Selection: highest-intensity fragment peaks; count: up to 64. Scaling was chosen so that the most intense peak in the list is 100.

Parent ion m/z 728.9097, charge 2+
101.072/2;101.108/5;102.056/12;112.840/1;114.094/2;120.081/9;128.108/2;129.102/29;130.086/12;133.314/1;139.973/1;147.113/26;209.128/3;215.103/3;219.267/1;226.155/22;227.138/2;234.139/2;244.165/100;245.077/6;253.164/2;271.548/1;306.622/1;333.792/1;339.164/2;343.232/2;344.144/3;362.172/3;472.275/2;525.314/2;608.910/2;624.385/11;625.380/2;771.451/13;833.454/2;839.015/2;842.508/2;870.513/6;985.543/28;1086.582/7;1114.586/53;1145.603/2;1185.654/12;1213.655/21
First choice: [Acetyl]-LRGGVVFVDEVPK - 0.80
Measured neutral mass: 1455.805 Da
Annotated peaks: [(101.108, "imm K"), (102.056, "imm E"), (120.081, "imm F"), (128.108, "a1"), (129.102, "y1-H2O"), (130.086, "y1-NH3"), (147.113, "y1"), (215.103, "int(VD)"), (226.155, "y2-H2O"), (227.138, "y2-NH3"), (244.165, "y2"), (245.077, "int(DE)"), (343.232, "y3"), (344.144, "int(VDE)"), (362.172, "int(FVD)"), (472.275, "y4"), (525.314, "b5"), (624.385, "b6"), (771.451, "b7"), (870.513, "b8"), (985.543, "b9"), (1114.586, "b10"), (1185.654, "a11"), (1213.655, "b11")]

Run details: Digestion was done with trypsin. Precursors were fragmented using HCD; instrument: Q Exactive.